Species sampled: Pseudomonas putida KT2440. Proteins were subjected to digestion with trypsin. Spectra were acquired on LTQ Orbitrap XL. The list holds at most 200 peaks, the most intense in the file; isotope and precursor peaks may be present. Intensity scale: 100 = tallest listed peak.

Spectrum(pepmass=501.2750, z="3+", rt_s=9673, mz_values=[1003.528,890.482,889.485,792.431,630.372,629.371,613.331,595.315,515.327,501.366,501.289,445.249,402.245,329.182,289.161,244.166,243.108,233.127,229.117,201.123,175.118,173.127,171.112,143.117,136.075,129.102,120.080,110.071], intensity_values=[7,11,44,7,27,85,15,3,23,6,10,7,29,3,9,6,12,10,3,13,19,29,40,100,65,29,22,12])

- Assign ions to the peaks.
  y1 +R 175.118
y2 +N 289.161
y3 +L 402.245
y4 +L 515.327
y5 +N 629.371
y6 +Y 792.431
y7 +P 889.485
y7++ 445.249
y8 +N 1003.528
b2 +AV 171.112
b6 613.331
b6-H2O 595.315
a2 143.117
int(SI-CO) 173.127
int(SI) 201.123
int(QN) 243.108
int(SIQ) 329.182
imm(Y) 136.075
y5 13C 630.372
y7 13C 890.482

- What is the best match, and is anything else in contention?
  AVSIQNPYNLLNR [99%]